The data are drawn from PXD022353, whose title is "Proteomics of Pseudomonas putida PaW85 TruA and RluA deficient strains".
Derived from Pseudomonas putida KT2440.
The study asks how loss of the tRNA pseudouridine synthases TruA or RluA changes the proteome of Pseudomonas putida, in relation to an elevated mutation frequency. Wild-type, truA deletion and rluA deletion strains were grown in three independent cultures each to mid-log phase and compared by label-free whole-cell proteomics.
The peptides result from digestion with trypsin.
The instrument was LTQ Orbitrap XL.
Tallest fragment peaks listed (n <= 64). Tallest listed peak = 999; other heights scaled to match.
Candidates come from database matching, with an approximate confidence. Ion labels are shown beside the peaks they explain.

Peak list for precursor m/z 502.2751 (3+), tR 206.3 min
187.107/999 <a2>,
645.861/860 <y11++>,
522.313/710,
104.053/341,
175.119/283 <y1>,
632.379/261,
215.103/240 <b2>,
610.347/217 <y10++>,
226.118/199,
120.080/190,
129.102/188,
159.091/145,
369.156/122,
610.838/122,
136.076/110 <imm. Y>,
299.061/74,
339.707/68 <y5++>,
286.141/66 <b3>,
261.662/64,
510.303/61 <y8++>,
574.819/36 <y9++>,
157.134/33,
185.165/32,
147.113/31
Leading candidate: DVAAELLDIYARR (prob. 0.99)
Mods: none
Formula: C66H109N19O21
Explained intensity: 54%
Backbone bonds with an ion: 6 of 12
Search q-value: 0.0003
Protein match: Transcription-repair-coupling factor (mfd, Q88KZ1)
Observed mass: 1503.803 Da
Order not fixed by the main ion series: D1-V2, L6-D8, I9-R12